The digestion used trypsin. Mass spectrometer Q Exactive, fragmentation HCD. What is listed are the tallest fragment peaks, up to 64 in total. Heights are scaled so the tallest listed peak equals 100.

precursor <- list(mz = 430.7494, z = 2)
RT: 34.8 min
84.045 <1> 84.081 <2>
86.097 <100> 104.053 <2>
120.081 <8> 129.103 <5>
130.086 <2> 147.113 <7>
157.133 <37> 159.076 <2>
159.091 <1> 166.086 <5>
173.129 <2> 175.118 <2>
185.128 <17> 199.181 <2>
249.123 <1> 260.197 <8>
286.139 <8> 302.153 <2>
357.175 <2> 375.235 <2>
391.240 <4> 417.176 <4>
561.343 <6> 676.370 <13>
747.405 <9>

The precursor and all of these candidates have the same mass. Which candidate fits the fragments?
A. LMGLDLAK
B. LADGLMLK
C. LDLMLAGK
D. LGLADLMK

B (LADGLMLK). Compare the matched b and y ions: 3 for A, 8 for B, 2 for C and 3 for D.

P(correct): 99%
Interpreted peaks: 84.08 imm. K-NH3 | 86.10 imm. L/I | 104.05 imm. M | 129.10 y1-H2O | 130.09 y1-NH3 | 147.11 y1 | 157.13 a2 | 185.13 b2 | 260.20 y2 | 286.14 internal DGL | 302.15 internal GLM | 357.18 b4 | 391.24 y3 | 561.34 y5 | 676.37 y6 | 747.41 y7